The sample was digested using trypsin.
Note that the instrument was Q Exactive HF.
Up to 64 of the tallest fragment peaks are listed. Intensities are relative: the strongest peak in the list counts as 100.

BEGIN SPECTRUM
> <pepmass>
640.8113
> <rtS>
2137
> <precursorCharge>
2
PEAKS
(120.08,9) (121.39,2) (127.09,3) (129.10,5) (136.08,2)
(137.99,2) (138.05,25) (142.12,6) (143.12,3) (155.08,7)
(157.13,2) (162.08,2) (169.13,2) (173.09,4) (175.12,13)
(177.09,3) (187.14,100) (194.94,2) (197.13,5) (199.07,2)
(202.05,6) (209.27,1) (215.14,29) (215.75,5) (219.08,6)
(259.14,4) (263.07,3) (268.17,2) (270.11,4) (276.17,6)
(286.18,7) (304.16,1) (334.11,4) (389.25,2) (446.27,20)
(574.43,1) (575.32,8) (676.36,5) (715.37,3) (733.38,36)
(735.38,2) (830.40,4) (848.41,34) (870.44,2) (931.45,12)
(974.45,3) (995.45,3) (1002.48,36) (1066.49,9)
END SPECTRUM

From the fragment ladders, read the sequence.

Neutral precursor mass: 1279.608 Da, from m/z 640.8113 at charge 2+.

Starting from water plus a proton (19.018), the y series reads from the C-terminus:
y1 175.12: +156.10 = R
y2 276.17: +101.05 = T
y3 389.25: +113.08 = L/I
y4 446.27: +57.02 = G
y5 575.32: +129.05 = E
y6 676.36: +101.04 = T
y7 733.38: +57.02 = G
y8 848.41: +115.03 = D
y9 995.45: +147.04 = M(+15.99)
y10 1066.49: +71.04 = A
Last y -> MH+ (whole peptide): 214.13 = a gap (could be L/I + T, in either order)

b series read N-terminus first; origin at a proton (1.007):
b2 215.14: +214.13 = a gap (could be L/I + T, in either order)
b3 286.18: +71.04 = A

Result: [gap 214.13]AM[Oxidation]DGTEGLTR, incomplete where a mass is shown. L is written for L/I.

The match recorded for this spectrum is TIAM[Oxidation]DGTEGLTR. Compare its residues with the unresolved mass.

Gap 214.13 -> TI (214.132)
Its calculated mass is 1279.608 Da, and the precursor gives 1279.608.

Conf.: secure, 99%
Peak identities:
mz,ion
175.12,y1
276.17,y2
389.25,y3
446.27,y4
575.32,y5
676.36,y6
733.38,y7
848.41,y8
995.45,y9
1066.49,y10
215.14,b2
286.18,b3
259.14,y2-17
715.37,y7-18
830.40,y8-18
931.45,y9-64
1002.48,y10-64
197.13,b2-18
268.17,b3-18
187.14,a2
219.08,internal AM[Oxidation]
263.07,internal M[Oxidation]D
334.11,internal AM[Oxidation]D